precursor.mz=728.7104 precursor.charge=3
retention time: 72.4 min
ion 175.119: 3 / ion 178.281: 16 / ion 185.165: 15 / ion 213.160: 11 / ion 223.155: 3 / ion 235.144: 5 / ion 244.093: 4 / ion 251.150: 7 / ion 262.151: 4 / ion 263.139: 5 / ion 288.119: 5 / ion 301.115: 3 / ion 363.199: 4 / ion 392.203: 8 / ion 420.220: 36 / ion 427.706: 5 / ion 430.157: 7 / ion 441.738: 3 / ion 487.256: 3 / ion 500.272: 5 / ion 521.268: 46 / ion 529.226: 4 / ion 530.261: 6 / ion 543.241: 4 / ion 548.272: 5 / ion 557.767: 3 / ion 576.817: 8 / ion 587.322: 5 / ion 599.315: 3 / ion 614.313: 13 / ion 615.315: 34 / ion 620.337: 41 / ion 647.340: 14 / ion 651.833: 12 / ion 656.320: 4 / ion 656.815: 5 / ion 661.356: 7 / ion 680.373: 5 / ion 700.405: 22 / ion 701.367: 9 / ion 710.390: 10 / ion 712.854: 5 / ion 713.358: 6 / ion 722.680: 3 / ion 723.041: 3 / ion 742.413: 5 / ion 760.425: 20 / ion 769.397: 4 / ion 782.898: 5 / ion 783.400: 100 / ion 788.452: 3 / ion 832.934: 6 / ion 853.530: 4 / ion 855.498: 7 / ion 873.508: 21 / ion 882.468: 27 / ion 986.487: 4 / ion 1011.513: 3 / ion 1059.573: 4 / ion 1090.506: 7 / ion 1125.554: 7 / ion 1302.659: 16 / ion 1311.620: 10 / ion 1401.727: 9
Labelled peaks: y1 175.119, a2 185.165, b2 213.160, VY-CO internal 235.144, EN internal 244.093, y2 262.151, VY internal 263.139, SEA internal 288.119, GEN internal 301.115, y3 363.199, y7²⁺ 392.203, y4 420.220, GENE internal 430.157, y8²⁺ 441.738, b5 500.272, y5 521.268, y6 620.337, b6 647.340, y13²⁺ 712.854, y13²⁺ M+1 713.358, prec-NH3³⁺ 723.041, b7-H2O 742.413, b7 760.425, y14²⁺ 769.397, y7 783.400, b8-H2O 855.498, b8 873.508, y8 882.468, y18²⁺ 986.487, y9 1011.513, b10 1059.573, y10 1125.554, b12 1302.659, y12 1311.620, b13 1401.727
Potential peptides:
#1 IVSEAFLIGENEVYVTGTSR, probability 0.99
PTMs: none | Theoretical neutral mass: 2183.1110 Da | Share of listed intensity explained: 68% | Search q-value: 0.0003 | Observed mass: 2183.109 Da

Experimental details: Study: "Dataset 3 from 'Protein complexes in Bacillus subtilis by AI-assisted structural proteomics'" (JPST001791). The sample was prepared from Bacillus subtilis subsp. subtilis str. 168. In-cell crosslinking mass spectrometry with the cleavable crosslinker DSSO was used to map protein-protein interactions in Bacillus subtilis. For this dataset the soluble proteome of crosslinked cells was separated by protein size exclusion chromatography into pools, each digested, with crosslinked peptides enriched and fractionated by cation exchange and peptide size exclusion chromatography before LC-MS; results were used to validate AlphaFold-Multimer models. The sample: strain: 168; material: cells, soluble proteome; treatment: in-cell crosslinking with DSSO; extract: crosslinked peptides enriched by cation exchange and size exclusion chromatography. The proteins had been digested by trypsin. Run on Orbitrap Fusion Lumos.